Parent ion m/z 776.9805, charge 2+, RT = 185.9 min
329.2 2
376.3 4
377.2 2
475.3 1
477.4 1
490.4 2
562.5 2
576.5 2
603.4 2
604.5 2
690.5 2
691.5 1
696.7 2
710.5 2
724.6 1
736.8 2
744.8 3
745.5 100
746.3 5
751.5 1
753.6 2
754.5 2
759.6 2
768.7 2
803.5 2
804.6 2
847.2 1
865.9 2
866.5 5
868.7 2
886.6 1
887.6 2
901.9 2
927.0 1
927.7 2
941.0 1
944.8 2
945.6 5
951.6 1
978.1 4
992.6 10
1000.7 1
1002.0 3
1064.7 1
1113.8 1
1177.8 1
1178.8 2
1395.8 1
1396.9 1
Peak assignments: y1 (376.3) | y3 (562.5) | b1 (377.2) | b2 (490.4)
Sequences that fit:
* [TMT6plex]-FLLM[Oxidation]LQSVK[TMT6plex]: very likely
Modifications: a TMT 6/10/11-plex tag on the N-terminus, oxidation on M4 and a TMT 6/10/11-plex tag on K9
Molecular formula: C67[13C]8H127N13[15N]2O17S
Error: +0.0 ppm
Share of listed intensity explained: 5%
Cleavages seen: 4 of 8
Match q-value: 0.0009
Neutral mass: 1551.946 Da
Order not fixed by the main ion series: L3-Q6, S7-V8

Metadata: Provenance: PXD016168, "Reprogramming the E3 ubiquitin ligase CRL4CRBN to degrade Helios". The sample was taken from Homo sapiens. Proteolysis: trypsin. For these measurements the instrument was Orbitrap Fusion Lumos and fragmentation was done by CID. Expect fragment mass errors of up to 0.5 m/z.